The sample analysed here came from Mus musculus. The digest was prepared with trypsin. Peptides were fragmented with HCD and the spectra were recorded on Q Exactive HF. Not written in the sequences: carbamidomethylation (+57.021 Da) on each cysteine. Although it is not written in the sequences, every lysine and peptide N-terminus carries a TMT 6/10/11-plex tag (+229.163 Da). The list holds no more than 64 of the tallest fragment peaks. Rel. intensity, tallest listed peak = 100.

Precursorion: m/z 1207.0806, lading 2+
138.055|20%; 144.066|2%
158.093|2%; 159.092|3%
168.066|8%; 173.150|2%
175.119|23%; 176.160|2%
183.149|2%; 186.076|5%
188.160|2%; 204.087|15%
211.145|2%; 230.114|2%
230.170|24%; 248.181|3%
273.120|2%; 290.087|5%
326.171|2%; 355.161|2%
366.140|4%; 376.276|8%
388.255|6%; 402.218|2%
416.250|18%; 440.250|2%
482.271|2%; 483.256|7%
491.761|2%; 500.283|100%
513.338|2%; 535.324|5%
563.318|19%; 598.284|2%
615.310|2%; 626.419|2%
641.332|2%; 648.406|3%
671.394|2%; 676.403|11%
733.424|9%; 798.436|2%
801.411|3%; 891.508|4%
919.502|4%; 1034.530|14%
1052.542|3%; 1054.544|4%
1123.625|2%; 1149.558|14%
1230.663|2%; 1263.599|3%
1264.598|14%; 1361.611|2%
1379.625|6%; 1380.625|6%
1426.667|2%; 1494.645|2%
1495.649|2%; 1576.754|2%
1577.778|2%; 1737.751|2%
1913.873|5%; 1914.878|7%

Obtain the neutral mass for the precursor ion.
2412.147 Da = 2 × (m/z − 1.00728).

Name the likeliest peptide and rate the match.
WFLGWDDNYWSVDPLDR, secure, 99%

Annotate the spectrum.
y4 at 500.28 | intact tag at 230.17 | y1 at 175.12 | b2 at 563.32 | b1 at 416.25 | y10 at 1264.60 | b7 at 1149.56 | b6 at 1034.53 | b3 at 676.40 | b4 at 733.42 | b13 M+1 at 1914.88 | y4-NH3 at 483.26 | a1 at 388.26 | y11 M+1 at 1380.63 | y11 at 1379.63 | b13 at 1913.87 | a2 at 535.32 | b5 at 919.50 | a5 at 891.51 | b8 at 1263.60 | a3 at 648.41 | W immonium at 159.09 | y7 at 801.41 | int(PL) at 211.15 | int(PL-CO) at 183.15 | y14 at 1737.75 | int(DPL) at 326.17 | y4-H2O at 482.27 | y2-NH3 at 273.12 | b9 at 1426.67 | y5 at 615.31 | y5-NH3 at 598.28 | y12 M+1 at 1495.65 | y12 at 1494.65 | y11-H2O at 1361.61 | y1-NH3 at 158.09